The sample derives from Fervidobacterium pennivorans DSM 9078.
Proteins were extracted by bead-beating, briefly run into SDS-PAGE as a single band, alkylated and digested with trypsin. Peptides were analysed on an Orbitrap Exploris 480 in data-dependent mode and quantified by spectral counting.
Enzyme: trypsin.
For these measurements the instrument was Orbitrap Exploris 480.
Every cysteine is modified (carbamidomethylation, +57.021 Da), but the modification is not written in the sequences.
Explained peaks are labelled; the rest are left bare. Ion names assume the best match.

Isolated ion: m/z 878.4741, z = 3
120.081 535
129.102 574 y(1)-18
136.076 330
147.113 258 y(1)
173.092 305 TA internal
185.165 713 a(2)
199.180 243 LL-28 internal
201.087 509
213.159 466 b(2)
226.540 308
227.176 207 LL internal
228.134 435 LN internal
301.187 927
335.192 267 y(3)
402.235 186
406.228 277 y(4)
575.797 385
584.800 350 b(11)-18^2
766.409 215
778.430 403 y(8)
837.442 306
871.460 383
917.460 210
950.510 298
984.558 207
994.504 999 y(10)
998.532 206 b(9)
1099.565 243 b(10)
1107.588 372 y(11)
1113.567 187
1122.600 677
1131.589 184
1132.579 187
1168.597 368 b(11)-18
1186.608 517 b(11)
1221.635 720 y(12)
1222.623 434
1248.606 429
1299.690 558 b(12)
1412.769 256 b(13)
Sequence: VIDQTGRDLTSLLNLDTSTALASTK [almost certain]
Chemical formula: C111H193N31O42
Monoisotopic mass: 2632.3919 Da
Precursor error: +3.2 ppm
Share of listed intensity explained: 56%
Backbone bonds with an ion: 12 of 24
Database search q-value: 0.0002
Organism: Fervidobacterium pennivorans
Precursor neutral mass: 2632.400 Da
Order not shown by the fragments: V1-I2, D3-L9, D16-T17, S18-L21, S23-T24